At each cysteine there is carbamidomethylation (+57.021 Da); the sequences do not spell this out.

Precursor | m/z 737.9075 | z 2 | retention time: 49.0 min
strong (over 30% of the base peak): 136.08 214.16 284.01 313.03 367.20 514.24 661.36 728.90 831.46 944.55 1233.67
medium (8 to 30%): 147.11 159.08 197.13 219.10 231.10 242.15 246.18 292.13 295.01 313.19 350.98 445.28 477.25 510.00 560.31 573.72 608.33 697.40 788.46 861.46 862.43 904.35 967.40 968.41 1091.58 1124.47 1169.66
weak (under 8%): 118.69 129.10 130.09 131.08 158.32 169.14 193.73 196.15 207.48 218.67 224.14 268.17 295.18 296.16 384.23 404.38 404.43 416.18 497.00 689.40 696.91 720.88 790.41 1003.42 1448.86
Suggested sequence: QLAAM[Oxidation]LGLTDAQVK (confident)
Theoretical neutral mass: 1473.7861 Da | Error: +9.7 ppm | From protein: H2.0-like homeobox protein (HLX, Q14774) | Organism: Homo sapiens
Identified fragments: {"129.10": "y1-H2O", "130.09": "y1-NH3", "147.11": "y1", "214.16": "a2", "224.14": "b2-H2O", "242.15": "b2", "246.18": "y2", "295.18": "b3-H2O", "296.16": "b3-NH3", "313.19": "b3", "367.20": "b4-NH3", "384.23": "b4", "445.28": "y4", "514.24": "b5-NH3", "560.31": "y5", "608.33": "y12-H2O++", "661.36": "y6", "728.90": "p-H2O++", "831.46": "y8", "944.55": "y9", "1091.58": "y10", "1169.66": "y12-CH4SO", "1233.67": "y12"}

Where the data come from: The sample was prepared from Homo sapiens. Protein digestion was performed with trypsin. Fragmentation by HCD.